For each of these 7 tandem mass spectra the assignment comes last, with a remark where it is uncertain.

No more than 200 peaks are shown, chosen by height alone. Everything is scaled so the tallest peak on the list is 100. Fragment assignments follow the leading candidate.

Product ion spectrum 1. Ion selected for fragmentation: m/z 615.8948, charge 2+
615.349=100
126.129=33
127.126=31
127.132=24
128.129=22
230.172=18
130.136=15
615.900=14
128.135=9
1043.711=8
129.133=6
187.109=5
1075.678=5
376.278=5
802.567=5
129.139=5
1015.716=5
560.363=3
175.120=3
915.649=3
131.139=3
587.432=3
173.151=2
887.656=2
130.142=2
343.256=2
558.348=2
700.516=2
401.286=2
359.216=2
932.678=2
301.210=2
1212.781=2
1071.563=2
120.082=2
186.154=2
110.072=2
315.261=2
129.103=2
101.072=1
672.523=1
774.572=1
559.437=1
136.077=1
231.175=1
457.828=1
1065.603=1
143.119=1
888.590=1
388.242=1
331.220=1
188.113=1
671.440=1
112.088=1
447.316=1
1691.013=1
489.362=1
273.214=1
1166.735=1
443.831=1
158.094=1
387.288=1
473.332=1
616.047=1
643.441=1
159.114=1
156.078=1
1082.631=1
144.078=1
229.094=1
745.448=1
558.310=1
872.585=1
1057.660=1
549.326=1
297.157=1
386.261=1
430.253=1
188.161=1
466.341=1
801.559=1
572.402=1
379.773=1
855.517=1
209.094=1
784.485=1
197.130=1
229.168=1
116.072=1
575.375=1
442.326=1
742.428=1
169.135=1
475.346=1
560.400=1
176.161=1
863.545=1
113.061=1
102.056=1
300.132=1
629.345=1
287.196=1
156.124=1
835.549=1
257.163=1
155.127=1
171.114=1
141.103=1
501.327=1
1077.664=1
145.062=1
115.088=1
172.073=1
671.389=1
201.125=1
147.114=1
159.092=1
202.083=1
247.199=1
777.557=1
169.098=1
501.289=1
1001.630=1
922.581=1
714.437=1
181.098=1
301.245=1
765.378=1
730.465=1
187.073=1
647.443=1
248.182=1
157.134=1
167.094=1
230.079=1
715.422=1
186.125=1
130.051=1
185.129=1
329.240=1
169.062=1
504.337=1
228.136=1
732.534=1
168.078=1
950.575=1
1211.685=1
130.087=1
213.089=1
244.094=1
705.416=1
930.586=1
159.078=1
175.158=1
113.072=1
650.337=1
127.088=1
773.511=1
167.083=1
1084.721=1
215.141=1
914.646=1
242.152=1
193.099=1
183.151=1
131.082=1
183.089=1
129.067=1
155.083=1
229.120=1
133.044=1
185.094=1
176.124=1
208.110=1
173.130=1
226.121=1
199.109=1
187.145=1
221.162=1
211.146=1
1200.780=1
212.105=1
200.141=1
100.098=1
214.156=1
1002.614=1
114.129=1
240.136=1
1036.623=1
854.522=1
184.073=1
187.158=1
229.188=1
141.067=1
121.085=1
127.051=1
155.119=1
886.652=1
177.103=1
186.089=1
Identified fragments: 376.278 = y1 +K(tmt); 447.316 = y2 +A; 560.400 = y3 +L; 872.585 = y7; 359.216 = b1 +(tmt)-E; 430.253 = b2 +A; 501.289 = b3 +A; 558.310 = b4 +G; 671.389 = b5 +I; 784.485 = b6 +L; 855.517 = b7 +A; 331.220 = a1; 615.900 = prec^2+; 102.056 = E immonium; 230.172 = cleaved tag; 126.129 = reporter ion; 127.126 = reporter ion; 127.132 = reporter ion; 128.129 = reporter ion; 128.135 = reporter ion; 129.133 = reporter ion; 129.139 = reporter ion; 130.136 = reporter ion; 130.142 = reporter ion; 131.139 = reporter ion; 231.175 = cleaved tag isotope
Peptide: (tmt)-EAAGILAK(tmt)
Posterior probability: 0.60
Could also be: none found
Measured neutral mass: 1229.775 Da

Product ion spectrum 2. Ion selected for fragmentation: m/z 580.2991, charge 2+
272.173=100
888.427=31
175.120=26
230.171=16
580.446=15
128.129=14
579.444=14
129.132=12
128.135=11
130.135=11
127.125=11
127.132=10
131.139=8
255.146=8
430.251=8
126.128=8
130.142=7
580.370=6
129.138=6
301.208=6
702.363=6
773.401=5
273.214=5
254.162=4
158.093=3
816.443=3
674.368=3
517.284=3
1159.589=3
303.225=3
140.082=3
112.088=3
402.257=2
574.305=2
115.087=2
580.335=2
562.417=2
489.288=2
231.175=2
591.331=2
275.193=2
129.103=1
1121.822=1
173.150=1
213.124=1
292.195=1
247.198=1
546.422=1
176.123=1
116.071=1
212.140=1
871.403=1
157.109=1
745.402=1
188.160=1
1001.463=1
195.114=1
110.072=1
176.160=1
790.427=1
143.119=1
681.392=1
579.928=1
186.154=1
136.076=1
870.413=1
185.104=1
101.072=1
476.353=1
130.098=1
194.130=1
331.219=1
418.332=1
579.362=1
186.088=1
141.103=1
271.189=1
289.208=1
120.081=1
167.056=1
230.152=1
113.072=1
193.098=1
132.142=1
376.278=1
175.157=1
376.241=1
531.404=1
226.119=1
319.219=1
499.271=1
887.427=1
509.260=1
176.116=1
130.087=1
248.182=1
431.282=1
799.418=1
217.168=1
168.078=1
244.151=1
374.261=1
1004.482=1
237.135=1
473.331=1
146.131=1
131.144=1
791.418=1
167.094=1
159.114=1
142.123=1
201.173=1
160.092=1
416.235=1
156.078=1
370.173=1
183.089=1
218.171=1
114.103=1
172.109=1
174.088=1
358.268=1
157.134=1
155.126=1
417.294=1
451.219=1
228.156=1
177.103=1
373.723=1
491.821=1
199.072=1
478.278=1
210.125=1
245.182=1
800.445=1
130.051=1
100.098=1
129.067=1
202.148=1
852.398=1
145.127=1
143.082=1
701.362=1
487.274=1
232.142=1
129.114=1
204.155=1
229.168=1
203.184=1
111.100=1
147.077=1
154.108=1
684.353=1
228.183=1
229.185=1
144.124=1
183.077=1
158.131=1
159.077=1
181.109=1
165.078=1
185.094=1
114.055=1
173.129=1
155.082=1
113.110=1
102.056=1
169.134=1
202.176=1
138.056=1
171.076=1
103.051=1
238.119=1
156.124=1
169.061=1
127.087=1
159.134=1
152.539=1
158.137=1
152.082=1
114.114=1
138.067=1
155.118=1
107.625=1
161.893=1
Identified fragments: 175.120 = y1 +R; 272.173 = y2 +P; 301.208 = b1 +(tmt)-A; 430.251 = b2 +E; 517.284 = b3 +S; 574.305 = b4 +G; 702.363 = b5 +Q; 773.401 = b6 +A; 888.427 = b7 +D; 157.109 = y1-H2O; 158.093 = y1-NH3; 254.162 = y2-H2O; 255.146 = y2-NH3; 370.173 = y3-NH3; 499.271 = b3-H2O; 684.353 = b5-H2O; 870.413 = b7-H2O; 871.403 = b7-NH3; 273.214 = a1; 402.257 = a2; 489.288 = a3; 674.368 = a5; 745.402 = a6; 1159.589 = prec; 186.088 = internal-GQ; 101.072 = Q immonium; 102.056 = E immonium; 112.088 = R-NH3 immonium; 129.114 = R immonium; 230.171 = cleaved tag; 126.128 = reporter ion; 127.125 = reporter ion; 127.132 = reporter ion; 128.129 = reporter ion; 128.135 = reporter ion; 129.132 = reporter ion; 129.138 = reporter ion; 130.135 = reporter ion; 130.142 = reporter ion; 131.139 = reporter ion; 131.144 = reporter ion; 132.142 = reporter ion isotope; 176.123 = y1 isotope; 231.175 = cleaved tag isotope
Peptide: (tmt)-AESGQADPR
Posterior probability: 0.98
Could also be: none found
Chemical formula: C44[13C]4H79N14[15N]O18 | Calculated monoisotopic mass: 1158.5832 Da | Share of listed intensity explained: 77% | Protein's organism: Cupriavidus necator | Measured neutral mass: 1158.584 Da

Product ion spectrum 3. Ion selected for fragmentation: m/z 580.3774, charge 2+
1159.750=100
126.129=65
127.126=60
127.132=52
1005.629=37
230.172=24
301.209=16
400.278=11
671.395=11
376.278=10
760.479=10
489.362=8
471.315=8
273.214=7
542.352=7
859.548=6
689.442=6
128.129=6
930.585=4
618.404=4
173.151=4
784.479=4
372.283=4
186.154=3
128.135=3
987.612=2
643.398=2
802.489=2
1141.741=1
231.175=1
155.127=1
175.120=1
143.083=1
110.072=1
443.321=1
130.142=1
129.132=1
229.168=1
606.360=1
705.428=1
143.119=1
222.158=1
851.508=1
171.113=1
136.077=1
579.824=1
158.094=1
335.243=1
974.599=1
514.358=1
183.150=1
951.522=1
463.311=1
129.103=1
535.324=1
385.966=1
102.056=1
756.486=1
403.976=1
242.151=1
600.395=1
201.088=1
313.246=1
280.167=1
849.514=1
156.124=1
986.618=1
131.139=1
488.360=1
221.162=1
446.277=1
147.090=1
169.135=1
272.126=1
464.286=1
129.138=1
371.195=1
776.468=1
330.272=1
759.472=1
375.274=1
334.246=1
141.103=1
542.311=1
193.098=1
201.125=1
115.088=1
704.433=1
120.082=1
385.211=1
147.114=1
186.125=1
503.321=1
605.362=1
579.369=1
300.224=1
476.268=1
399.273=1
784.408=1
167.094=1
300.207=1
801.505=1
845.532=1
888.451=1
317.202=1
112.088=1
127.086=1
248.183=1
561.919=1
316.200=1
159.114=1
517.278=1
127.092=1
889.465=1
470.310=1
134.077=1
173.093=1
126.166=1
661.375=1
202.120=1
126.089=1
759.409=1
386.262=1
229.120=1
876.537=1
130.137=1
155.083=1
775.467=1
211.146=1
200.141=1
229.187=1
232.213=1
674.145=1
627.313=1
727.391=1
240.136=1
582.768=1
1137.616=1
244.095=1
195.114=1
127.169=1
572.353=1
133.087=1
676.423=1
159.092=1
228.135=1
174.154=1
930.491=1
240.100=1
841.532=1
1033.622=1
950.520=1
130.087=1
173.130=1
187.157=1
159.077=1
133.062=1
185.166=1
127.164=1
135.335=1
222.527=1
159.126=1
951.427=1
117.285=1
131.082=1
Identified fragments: 376.278 = y1 +K(tmt); 489.362 = y2 +L; 618.404 = y3 +E; 689.442 = y4 +A; 760.479 = y5 +A; 859.548 = y6 +V; 301.209 = b1 +(tmt)-A; 400.278 = b2 +V; 471.315 = b3 +A; 542.352 = b4 +A; 671.395 = b5 +E; 784.479 = b6 +L; 600.395 = y3-H2O; 841.532 = y6-H2O; 273.214 = a1; 372.283 = a2; 443.321 = a3; 514.358 = a4; 643.398 = a5; 756.486 = a6; 1159.750 = prec; 242.151 = internal-VAA; 272.126 = internal-AAE; 371.195 = internal-VAAE; 385.211 = internal-AAEL; 102.056 = E immonium; 230.172 = cleaved tag; 126.129 = reporter ion; 127.126 = reporter ion; 127.132 = reporter ion; 128.129 = reporter ion; 128.135 = reporter ion; 129.132 = reporter ion; 129.138 = reporter ion; 130.137 = reporter ion; 130.142 = reporter ion; 131.139 = reporter ion; 231.175 = cleaved tag isotope
Peptide: (tmt)-AVAAELK(tmt)
Posterior probability: 0.95
Could also be: none found
Chemical formula: C47[13C]8H96N10[15N]2O14 | Calculated monoisotopic mass: 1158.7378 Da | Share of listed intensity explained: 82% | Protein's organism: Cupriavidus necator | Measured neutral mass: 1158.740 Da

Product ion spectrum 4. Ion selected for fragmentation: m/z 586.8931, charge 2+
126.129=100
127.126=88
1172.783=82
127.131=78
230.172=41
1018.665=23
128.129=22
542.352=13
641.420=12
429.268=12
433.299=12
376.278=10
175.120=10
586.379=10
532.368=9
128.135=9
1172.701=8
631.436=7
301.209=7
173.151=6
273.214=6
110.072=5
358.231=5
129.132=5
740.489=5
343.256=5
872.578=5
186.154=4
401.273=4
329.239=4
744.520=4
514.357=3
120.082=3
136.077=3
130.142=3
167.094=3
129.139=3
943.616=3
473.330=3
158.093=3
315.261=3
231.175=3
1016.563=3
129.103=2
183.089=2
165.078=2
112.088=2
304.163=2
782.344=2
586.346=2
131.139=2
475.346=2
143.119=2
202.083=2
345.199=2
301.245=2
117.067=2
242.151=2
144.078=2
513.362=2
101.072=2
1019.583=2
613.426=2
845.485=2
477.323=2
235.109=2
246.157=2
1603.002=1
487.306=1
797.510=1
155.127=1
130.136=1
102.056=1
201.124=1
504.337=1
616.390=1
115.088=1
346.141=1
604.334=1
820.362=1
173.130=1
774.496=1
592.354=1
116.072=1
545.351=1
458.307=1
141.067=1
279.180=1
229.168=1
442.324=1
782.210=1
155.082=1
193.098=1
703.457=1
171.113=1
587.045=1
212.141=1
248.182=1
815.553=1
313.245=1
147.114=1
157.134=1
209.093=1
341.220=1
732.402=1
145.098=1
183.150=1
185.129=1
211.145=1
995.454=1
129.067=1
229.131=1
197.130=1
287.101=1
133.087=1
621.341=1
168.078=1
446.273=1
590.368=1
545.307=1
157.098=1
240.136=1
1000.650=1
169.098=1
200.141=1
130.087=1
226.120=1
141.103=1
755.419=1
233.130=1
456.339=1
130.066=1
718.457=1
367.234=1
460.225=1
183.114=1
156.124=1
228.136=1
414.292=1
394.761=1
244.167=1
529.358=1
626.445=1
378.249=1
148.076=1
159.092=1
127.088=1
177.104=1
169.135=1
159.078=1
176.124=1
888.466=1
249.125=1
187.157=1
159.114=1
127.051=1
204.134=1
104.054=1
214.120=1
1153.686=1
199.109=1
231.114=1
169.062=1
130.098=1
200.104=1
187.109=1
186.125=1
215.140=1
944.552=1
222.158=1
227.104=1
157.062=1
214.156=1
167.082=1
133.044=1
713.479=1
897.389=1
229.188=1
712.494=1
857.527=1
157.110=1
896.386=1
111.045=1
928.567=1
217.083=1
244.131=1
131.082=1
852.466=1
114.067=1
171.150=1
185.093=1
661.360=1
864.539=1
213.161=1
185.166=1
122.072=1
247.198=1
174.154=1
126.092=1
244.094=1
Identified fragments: 376.278 = y1 +K(tmt); 433.299 = y2 +G; 532.368 = y3 +V; 631.436 = y4 +V; 744.520 = y5 +I; 815.553 = y6 +A; 872.578 = y7 +G; 301.209 = b1 +(tmt)-A; 358.231 = b2 +G; 429.268 = b3 +A; 542.352 = b4 +I; 641.420 = b5 +V; 740.489 = b6 +V; 797.510 = b7 +G; 514.357 = y3-H2O; 613.426 = y4-H2O; 273.214 = a1; 401.273 = a3; 712.494 = a6; 1172.783 = prec; 242.151 = internal-GAI; 341.220 = internal-GAIV; 230.172 = cleaved tag; 126.129 = reporter ion; 127.126 = reporter ion; 127.131 = reporter ion; 128.129 = reporter ion; 128.135 = reporter ion; 129.132 = reporter ion; 129.139 = reporter ion; 130.136 = reporter ion; 130.142 = reporter ion; 131.139 = reporter ion; 231.175 = cleaved tag isotope
Peptide: (tmt)-AGAIVVGK(tmt)
Posterior probability: 0.98
Could also be: none found
Chemical formula: C48[13C]8H99N11[15N]2O13 | Calculated monoisotopic mass: 1171.7694 Da | Share of listed intensity explained: 71% | Measured neutral mass: 1171.772 Da

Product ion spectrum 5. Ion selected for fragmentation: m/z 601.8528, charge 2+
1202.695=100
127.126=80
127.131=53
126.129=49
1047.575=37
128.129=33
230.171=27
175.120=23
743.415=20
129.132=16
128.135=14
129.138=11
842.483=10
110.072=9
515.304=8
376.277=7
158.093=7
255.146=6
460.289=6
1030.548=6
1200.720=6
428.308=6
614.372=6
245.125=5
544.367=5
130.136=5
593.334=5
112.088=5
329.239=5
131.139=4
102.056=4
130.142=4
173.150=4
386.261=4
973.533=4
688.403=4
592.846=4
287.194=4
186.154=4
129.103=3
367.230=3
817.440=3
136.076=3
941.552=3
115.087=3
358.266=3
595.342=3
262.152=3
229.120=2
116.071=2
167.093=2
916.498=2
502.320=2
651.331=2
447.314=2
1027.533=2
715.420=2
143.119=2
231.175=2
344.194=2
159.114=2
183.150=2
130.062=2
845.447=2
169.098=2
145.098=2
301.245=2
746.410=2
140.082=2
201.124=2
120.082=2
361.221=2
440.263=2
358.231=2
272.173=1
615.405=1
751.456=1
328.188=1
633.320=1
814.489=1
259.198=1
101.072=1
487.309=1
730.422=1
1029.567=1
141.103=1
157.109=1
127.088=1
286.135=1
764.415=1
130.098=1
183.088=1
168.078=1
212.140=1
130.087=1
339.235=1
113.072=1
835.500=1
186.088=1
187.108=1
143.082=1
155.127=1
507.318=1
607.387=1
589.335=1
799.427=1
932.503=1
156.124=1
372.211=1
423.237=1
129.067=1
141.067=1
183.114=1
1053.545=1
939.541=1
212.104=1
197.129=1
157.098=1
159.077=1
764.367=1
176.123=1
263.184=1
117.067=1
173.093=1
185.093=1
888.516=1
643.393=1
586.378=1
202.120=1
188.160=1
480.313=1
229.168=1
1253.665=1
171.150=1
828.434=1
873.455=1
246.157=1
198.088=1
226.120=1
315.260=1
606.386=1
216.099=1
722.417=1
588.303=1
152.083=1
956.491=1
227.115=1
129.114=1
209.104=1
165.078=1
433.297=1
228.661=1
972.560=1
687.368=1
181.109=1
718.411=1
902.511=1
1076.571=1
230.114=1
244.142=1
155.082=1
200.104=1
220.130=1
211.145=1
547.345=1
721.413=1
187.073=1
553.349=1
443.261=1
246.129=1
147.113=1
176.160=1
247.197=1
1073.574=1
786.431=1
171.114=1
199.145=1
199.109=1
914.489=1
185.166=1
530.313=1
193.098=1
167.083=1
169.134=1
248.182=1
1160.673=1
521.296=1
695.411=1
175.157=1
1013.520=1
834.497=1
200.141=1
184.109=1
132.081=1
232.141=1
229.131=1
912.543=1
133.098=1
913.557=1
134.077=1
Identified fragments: 175.120 = y1 +R; 262.152 = y2 +S; 361.221 = y3 +V; 460.289 = y4 +V; 589.335 = y5 +E; 688.403 = y6 +V; 817.440 = y7 +E; 287.194 = b1 +(tmt)-G; 386.261 = b2 +V; 515.304 = b3 +E; 614.372 = b4 +V; 743.415 = b5 +E; 842.483 = b6 +V; 941.552 = b7 +V; 157.109 = y1-H2O; 158.093 = y1-NH3; 244.142 = y2-H2O; 245.125 = y2-NH3; 344.194 = y3-NH3; 443.261 = y4-NH3; 799.427 = y7-H2O; 259.198 = a1; 358.266 = a2; 487.309 = a3; 586.378 = a4; 715.420 = a5; 814.489 = a6; 913.557 = a7; 592.846 = prec-H2O^2+; 593.334 = prec-NH3^2+; 1202.695 = prec; 328.188 = internal-VEV; 102.056 = E immonium; 112.088 = R-NH3 immonium; 129.114 = R immonium; 230.171 = cleaved tag; 126.129 = reporter ion; 127.126 = reporter ion; 127.131 = reporter ion; 128.129 = reporter ion; 128.135 = reporter ion; 129.132 = reporter ion; 129.138 = reporter ion; 130.136 = reporter ion; 130.142 = reporter ion; 131.139 = reporter ion; 176.123 = y1 isotope; 231.175 = cleaved tag isotope; 246.129 = y2-NH3 isotope
Peptide: (tmt)-GVEVEVVSR
Posterior probability: 0.98
Could also be: none found
Chemical formula: C49[13C]4H92N13[15N]O17 | Calculated monoisotopic mass: 1201.6869 Da | Share of listed intensity explained: 69% | Protein's organism: Cupriavidus necator | Measured neutral mass: 1201.691 Da

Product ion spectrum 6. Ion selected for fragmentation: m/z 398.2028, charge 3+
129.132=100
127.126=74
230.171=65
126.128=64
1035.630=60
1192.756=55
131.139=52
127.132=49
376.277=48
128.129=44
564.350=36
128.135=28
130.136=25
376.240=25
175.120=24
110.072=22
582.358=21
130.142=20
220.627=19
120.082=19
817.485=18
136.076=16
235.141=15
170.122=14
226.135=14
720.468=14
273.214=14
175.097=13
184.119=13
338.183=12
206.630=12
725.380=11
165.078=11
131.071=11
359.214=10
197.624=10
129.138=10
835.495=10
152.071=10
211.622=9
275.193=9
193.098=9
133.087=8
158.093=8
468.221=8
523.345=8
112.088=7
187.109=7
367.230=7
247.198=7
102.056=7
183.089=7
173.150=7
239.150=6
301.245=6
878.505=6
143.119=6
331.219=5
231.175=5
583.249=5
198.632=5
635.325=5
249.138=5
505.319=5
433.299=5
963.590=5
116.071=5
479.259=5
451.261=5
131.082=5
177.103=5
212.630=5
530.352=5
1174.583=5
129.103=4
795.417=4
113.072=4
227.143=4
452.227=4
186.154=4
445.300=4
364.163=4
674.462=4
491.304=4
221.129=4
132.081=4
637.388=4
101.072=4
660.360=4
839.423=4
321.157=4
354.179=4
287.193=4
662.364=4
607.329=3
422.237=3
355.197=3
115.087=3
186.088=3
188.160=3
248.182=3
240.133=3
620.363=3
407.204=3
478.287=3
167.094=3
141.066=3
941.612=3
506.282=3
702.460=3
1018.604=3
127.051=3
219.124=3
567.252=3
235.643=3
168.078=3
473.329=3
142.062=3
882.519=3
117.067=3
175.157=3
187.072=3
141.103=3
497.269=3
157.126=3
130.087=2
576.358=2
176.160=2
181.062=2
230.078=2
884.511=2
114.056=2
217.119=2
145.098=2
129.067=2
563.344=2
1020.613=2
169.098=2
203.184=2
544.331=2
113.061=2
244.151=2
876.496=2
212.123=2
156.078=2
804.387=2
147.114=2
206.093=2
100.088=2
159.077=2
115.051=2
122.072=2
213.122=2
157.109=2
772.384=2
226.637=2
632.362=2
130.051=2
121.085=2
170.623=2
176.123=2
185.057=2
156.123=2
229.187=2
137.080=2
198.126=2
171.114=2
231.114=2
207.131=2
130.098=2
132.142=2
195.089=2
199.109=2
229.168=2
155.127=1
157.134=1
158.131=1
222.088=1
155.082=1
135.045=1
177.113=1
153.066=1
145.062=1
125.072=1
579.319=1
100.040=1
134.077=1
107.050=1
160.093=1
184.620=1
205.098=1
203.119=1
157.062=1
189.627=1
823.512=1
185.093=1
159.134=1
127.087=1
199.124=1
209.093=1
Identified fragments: none made
Peptide: unknown
Measured neutral mass: 1191.587 Da

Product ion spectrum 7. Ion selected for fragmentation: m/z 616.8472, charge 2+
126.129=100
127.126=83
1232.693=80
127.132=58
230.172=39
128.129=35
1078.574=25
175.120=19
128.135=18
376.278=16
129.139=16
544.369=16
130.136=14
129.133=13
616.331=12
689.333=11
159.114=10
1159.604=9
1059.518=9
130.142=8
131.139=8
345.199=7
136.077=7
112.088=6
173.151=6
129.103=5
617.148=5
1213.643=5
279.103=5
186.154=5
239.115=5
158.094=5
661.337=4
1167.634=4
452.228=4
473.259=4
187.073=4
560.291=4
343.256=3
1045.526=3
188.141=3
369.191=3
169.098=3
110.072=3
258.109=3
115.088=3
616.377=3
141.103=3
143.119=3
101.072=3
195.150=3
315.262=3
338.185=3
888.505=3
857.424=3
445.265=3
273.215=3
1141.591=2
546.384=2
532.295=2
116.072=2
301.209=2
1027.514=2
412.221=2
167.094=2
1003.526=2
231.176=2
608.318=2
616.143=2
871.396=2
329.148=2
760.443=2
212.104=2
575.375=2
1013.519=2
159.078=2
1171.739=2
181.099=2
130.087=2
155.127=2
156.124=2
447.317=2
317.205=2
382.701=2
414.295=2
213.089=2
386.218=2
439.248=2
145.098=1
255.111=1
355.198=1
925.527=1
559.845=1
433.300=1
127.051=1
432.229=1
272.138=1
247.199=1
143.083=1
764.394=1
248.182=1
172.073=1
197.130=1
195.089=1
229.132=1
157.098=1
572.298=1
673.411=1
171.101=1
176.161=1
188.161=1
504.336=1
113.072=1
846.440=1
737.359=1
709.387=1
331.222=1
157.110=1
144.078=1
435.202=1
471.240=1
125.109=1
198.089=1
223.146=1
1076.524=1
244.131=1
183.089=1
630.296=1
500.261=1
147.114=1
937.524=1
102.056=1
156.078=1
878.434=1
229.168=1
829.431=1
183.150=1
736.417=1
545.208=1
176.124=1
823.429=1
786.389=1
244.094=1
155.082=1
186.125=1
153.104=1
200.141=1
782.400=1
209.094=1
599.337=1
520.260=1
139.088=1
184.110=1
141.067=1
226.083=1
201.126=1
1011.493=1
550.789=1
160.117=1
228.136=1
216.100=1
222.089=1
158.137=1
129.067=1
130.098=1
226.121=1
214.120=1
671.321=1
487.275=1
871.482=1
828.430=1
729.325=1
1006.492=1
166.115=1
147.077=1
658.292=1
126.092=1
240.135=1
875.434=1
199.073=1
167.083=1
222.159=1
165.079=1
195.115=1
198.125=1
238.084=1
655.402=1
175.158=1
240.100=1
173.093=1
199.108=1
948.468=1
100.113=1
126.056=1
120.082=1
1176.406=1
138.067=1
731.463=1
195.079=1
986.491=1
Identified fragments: 376.278 = y1 +K(tmt); 447.317 = y2 +A; 544.369 = y3 +P; 673.411 = y4 +E; 760.443 = y5 +S; 888.505 = y6 +Q; 345.199 = b1 +(tmt)-D; 473.259 = b2 +Q; 560.291 = b3 +S; 689.333 = b4 +E; 786.389 = b5 +P; 857.424 = b6 +A; 655.402 = y4-H2O; 871.482 = y6-NH3; 671.321 = b4-H2O; 317.205 = a1; 445.265 = a2; 532.295 = a3; 661.337 = a4; 829.431 = a6; 1232.693 = prec; 101.072 = Q immonium; 102.056 = E immonium; 230.172 = cleaved tag; 126.129 = reporter ion; 127.126 = reporter ion; 127.132 = reporter ion; 128.129 = reporter ion; 128.135 = reporter ion; 129.133 = reporter ion; 129.139 = reporter ion; 130.136 = reporter ion; 130.142 = reporter ion; 131.139 = reporter ion; 231.176 = cleaved tag isotope
Peptide: (tmt)-DQSEPAK(tmt)
Posterior probability: 0.90
Could also be: none found
Chemical formula: C47[13C]8H91N11[15N]2O18 | Calculated monoisotopic mass: 1231.6814 Da | Share of listed intensity explained: 62% | Protein's organism: Cupriavidus necator | Measured neutral mass: 1231.680 Da

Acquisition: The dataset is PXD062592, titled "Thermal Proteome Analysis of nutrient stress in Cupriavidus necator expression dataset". The sample originates from Cupriavidus necator H16. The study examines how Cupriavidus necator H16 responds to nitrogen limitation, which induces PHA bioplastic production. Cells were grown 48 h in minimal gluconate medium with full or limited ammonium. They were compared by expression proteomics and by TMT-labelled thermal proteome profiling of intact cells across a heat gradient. Enzymatic digestion was performed using trypsin. Spectrometer: Q Exactive. These are deconvoluted peaks, so an ion of higher charge, the precursor included, can appear at its 1+ m/z.